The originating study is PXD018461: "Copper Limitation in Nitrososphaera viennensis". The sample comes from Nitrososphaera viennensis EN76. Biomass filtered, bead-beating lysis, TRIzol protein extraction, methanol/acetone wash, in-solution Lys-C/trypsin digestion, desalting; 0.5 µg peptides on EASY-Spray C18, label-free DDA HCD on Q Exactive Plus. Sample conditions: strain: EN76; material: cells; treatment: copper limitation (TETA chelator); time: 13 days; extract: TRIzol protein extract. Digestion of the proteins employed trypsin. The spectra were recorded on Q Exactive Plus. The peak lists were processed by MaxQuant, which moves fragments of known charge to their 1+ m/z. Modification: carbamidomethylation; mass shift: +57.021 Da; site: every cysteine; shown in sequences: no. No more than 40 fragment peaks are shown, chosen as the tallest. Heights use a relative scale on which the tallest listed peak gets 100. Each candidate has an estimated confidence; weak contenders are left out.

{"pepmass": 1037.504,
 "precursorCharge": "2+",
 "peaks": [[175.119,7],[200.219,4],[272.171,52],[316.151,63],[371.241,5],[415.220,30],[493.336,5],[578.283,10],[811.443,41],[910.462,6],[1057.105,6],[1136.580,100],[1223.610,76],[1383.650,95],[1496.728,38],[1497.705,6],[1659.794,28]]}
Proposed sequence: SDLVYLCSPNNPTGGQVPR (0.99)
Mods: only the fixed ones
Backbone bonds with an ion: 10 of 18
Protein's organism: Nitrososphaera viennensis
Stretches of unproven order: S1-L3, P9-N11, P12-Q16
What each peak is:
mz,ion
1136.58,y11
1383.65,y13
1223.61,y12
316.15,b3
272.17,y2
811.44,y8
1496.73,y14
415.22,b4
1659.79,y15
578.28,b5
175.12,y1
371.24,y3